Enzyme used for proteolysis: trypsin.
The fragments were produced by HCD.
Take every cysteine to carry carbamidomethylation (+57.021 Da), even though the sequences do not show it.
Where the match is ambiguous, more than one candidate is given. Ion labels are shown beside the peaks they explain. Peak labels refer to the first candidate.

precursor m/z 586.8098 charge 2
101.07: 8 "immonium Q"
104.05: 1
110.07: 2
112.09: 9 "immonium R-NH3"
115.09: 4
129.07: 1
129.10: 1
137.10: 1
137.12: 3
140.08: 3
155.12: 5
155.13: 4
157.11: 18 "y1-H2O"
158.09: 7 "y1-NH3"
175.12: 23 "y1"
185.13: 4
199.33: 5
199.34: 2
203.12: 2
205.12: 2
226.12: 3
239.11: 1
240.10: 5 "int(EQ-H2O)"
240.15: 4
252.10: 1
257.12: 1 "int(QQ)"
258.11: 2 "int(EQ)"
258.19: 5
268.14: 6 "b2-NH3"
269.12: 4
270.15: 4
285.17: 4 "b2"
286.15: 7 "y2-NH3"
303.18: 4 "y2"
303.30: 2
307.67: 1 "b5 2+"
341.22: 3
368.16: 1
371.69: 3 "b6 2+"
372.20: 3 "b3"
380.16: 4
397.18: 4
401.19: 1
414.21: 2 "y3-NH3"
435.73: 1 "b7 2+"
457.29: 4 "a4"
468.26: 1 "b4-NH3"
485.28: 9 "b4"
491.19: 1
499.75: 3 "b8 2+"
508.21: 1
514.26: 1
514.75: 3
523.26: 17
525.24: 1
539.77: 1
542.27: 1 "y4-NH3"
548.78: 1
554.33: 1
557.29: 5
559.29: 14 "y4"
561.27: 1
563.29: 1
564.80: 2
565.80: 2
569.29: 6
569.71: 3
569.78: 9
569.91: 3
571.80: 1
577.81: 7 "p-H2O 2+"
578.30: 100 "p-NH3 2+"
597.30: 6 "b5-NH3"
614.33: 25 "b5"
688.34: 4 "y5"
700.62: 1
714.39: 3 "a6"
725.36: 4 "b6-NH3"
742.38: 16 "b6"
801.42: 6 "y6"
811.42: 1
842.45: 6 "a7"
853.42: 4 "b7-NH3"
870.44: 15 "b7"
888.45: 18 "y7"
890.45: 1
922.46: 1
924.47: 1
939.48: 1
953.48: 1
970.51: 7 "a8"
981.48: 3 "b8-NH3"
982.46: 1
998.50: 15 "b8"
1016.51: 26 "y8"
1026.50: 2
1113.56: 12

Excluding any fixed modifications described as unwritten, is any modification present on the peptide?
None.

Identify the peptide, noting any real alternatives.
RQSLEQQQR (prob. 0.99)

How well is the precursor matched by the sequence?
Using the theoretical m/z of 586.8102, one obtains an error of -0.6 ppm.

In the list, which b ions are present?
b2, b3, b4, b5, b6, b7 and b8.